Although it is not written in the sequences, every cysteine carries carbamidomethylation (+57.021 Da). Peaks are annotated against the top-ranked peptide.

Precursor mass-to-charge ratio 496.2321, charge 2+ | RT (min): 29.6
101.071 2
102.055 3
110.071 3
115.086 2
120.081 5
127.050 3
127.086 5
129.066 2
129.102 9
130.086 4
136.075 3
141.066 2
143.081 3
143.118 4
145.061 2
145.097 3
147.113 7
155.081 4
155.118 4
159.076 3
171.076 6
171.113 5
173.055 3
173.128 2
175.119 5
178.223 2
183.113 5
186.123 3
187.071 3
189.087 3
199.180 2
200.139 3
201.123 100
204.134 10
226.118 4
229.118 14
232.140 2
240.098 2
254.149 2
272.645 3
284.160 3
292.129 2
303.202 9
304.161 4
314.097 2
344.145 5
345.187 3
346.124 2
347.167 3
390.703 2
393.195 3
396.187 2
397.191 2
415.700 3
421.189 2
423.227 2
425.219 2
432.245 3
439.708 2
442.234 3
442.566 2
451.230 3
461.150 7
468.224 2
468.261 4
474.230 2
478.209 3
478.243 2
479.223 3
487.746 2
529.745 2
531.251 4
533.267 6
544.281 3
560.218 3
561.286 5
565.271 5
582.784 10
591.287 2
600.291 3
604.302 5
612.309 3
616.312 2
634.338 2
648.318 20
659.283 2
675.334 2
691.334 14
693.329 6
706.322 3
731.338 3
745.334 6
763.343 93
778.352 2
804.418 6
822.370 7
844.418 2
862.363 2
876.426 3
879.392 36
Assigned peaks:
147.113 y1 +K
204.134 y2 +G
303.202 y3 +V
432.245 y4 +E
561.286 y5 +E
648.318 y6 +S
763.343 y7 +D
876.426 y8 +I
229.118 b2 +N(deam)I
344.145 b3 +D
560.218 b5 +SE
129.102 y1-18
130.086 y1-17
186.123 y2-18
745.334 y7-18
201.123 a2
346.124 internal SEE
461.150 internal DSEE
102.055 immonium E
Best match: N(deam)IDSEEVGK (99%)
Modifications: deamidation on N1; Precursor mass error: -0.9 ppm; Explained intensity: 51%; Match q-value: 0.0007; Taxon: Homo sapiens

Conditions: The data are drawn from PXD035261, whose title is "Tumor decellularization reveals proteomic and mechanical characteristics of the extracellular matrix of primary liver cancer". Sample from Homo sapiens. Protease: trypsin. The mass spectrometer used was Orbitrap Fusion Lumos, with HCD as the fragmentation method.